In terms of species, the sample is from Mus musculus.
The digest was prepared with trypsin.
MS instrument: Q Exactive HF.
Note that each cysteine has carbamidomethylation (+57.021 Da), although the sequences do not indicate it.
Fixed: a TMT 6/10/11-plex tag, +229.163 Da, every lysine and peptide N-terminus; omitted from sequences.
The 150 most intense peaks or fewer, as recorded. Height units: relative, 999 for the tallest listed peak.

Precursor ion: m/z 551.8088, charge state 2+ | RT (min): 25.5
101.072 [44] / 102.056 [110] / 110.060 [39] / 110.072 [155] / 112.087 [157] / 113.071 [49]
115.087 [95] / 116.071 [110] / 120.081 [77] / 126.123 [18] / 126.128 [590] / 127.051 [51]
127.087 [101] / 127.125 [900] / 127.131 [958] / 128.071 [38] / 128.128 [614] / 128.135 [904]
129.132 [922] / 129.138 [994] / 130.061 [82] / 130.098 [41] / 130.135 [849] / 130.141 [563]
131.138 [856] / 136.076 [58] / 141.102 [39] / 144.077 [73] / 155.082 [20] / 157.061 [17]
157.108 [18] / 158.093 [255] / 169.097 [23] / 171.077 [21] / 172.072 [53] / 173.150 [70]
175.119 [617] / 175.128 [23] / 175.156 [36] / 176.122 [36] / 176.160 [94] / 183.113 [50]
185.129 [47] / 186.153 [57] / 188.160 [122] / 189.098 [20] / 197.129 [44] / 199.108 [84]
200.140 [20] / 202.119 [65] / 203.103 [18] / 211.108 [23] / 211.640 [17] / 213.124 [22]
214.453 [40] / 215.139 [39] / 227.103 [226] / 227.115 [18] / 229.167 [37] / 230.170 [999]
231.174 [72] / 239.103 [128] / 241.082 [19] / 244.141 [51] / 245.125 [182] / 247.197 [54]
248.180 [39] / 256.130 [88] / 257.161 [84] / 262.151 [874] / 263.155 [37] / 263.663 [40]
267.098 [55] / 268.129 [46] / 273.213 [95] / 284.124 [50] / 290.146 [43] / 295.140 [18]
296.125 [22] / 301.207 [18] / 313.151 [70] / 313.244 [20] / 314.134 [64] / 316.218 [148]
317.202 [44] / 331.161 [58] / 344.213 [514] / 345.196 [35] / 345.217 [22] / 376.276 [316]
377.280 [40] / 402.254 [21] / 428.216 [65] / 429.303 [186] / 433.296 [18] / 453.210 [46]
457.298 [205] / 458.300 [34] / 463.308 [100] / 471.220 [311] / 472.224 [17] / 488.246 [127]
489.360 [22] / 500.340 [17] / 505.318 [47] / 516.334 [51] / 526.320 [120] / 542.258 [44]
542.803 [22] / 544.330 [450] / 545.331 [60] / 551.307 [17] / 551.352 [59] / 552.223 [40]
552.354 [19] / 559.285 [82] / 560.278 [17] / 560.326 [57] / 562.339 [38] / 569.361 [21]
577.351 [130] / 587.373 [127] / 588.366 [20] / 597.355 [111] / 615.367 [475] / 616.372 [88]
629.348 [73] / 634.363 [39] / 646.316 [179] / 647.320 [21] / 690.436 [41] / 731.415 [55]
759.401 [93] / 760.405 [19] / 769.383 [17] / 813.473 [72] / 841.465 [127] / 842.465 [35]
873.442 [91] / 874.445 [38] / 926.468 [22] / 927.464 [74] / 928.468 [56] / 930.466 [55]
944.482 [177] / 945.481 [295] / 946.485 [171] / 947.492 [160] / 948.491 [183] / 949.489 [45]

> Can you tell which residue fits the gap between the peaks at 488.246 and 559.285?
A residue mass of 71.037, that of alanine (A), matches the observed gap of 71.039.

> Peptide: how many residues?
A total of 8 residues.

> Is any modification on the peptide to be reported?
The answer is no.

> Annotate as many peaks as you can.
y1 +R 175.119
y2 +S 262.151
y4 +PE 488.246
y5 +A 559.285
y6 +S 646.316
y7 +I 759.401
b1 +N 344.213
b2 +I 457.298
b3 +S 544.330
b4 +A 615.367
b6 +PE 841.465
y1-H2O 157.108
y1-NH3 158.093
y2-H2O 244.141
y2-NH3 245.125
y4-NH3 471.220
y5-NH3 542.258
b3-H2O 526.320
b4-H2O 597.355
a1 316.218
a2 429.303
a3 516.334
a4 587.373
a6 813.473
precursor-H2O²⁺ 542.803
internal AP-CO 141.102
internal AP 169.097
internal PE-CO 199.108
internal PE 227.103
internal SAP 256.130
internal PES-H2O 296.125
internal PES 314.134
Imm-E 102.056
Imm-R-NH3 112.087
intact tag 230.170
reporter 126.123
reporter 126.128
reporter 127.125
reporter 127.131
reporter 128.128
reporter 128.135
reporter 129.132
reporter 129.138
reporter 130.135
reporter 130.141
reporter 131.138
y1 isotope 176.122
intact tag isotope 231.174
y2 isotope 263.155
b1 isotope 345.217
b2 isotope 458.300
y4-NH3 isotope 472.224
b3 isotope 545.331
b4 isotope 616.372
y6 isotope 647.320
y7 isotope 760.405
b6 isotope 842.465

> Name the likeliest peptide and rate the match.
NISAPESR [high]

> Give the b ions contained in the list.
b1, b2, b3, b4 and b6.